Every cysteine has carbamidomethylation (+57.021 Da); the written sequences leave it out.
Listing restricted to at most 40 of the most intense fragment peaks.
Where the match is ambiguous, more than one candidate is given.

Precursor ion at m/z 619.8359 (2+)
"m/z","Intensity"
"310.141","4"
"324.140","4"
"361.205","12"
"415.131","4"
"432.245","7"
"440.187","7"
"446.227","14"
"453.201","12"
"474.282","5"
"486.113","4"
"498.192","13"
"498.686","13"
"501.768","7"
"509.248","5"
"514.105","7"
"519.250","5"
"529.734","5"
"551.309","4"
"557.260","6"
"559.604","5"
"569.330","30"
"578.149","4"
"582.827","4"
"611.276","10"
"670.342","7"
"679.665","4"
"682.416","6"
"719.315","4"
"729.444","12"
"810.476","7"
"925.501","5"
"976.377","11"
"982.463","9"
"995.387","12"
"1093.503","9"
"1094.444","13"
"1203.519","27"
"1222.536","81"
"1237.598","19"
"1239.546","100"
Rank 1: ALEDQLPPDLK [high]
Modifications: none
Molecular formula: C55H91N13O19
Intensity explained: 12%
Cleavages seen: 4 of 10
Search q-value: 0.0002
Protein's organism: Caulobacter vibrioides
Order not shown by the fragments: A1-E3, P7-K11
Peaks accounted for: 557.260 -> b5 | 569.330 -> y5 | 670.342 -> b6 | 682.416 -> y6 | 810.476 -> y7 | 925.501 -> y8

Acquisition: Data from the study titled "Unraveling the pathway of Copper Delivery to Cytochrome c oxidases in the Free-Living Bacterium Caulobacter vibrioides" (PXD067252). Material from Caulobacter vibrioides NA1000 was analysed. Sample conditions: strain: NA1000; material: whole cells. Digestion: trypsin. Acquisition was done on timsTOF Pro.